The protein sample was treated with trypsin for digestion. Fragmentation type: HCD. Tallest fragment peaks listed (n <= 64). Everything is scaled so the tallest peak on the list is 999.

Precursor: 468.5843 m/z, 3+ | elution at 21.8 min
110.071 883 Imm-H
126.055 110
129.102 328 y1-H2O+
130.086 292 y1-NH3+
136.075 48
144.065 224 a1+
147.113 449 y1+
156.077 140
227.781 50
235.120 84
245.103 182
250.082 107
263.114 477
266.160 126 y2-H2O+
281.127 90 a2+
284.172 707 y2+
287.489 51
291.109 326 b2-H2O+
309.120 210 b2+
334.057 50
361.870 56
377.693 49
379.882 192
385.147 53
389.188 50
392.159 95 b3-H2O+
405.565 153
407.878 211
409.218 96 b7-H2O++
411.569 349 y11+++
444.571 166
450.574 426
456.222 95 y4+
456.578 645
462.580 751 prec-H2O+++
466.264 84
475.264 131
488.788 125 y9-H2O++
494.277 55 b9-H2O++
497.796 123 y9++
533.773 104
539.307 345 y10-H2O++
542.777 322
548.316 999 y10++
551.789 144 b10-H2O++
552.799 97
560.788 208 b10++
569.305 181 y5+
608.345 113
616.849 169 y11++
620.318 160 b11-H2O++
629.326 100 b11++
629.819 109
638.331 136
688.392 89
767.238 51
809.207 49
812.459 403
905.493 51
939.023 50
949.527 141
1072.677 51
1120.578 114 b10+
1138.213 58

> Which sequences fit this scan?
(ac)-EHTGRLVIGDHK
Match probability: 98%